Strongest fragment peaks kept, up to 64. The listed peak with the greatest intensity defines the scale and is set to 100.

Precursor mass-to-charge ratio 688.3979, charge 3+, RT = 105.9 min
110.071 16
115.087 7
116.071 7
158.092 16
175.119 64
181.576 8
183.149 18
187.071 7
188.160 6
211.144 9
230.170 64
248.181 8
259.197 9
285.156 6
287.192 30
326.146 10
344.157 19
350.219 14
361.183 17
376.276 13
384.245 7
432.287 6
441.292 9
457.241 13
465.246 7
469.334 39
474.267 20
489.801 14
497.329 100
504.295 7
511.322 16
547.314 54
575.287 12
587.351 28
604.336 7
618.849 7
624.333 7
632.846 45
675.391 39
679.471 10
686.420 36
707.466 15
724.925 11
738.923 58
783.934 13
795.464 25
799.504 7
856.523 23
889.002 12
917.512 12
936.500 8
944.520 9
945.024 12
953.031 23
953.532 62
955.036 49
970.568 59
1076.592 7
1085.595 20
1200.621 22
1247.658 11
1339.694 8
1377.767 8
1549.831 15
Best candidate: (tmt)-GPLPLRDDNGIVLLGER, probability 0.99
Modified residues: a TMT 6/10/11-plex tag on the N-terminus | Calculated mass: 2062.1738 Da | Protein's organism: Mus musculus | Observed mass: 2062.172 Da
Peaks accounted for: y1-NH3 = 158.092 | y1 = 175.119 | internal-PL-CO = 183.149 | internal-GE = 187.071 | internal-PL = 211.144 | tag ion = 230.170 | a1 = 259.197 | internal-NGI = 285.156 | b1 = 287.192 | y3-NH3 = 344.157 | y3 = 361.183 | b2 = 384.245 | b6^2 = 432.287 | y4-NH3 = 457.241 | a3 = 469.334 | y4 = 474.267 | b7^2 = 489.801 | b3 = 497.329 | b8^2 = 547.314 | y5 = 587.351 | b9^2 = 604.336 | b10-NH3^2 = 624.333 | b10^2 = 632.846 | a5 = 679.471 | y6 = 686.420 | b5 = 707.466 | b12^2 = 738.923 | y14^2 = 783.934 | b13^2 = 795.464 | y7 = 799.504 | y8 = 856.523 | y16^2 = 889.002 | y9 = 970.568 | b8-NH3 = 1076.592 | y10 = 1085.595 | y11 = 1200.621 | b10-NH3 = 1247.658 | y12-NH3 = 1339.694 | b11 = 1377.767 | y14-NH3 = 1549.831

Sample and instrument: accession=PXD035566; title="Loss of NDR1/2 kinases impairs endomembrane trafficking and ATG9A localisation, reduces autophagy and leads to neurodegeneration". In terms of species, the sample is from Mus musculus. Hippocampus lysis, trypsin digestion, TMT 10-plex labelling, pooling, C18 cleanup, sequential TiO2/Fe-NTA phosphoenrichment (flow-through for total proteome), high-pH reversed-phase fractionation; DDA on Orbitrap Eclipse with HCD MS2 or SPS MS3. Sample details: strain: C57BL/6J background; material: hippocampus; time: postnatal day 20; extract: total proteome (phospho-enrichment flow-through), high-pH reversed-phase fraction; tmt mix: 5 control and 5 Ndr1/2 double knockout hippocampi; fraction: high-pH fraction 4. Digestion: trypsin. Mass spectrometer Orbitrap Eclipse, fragmentation HCD.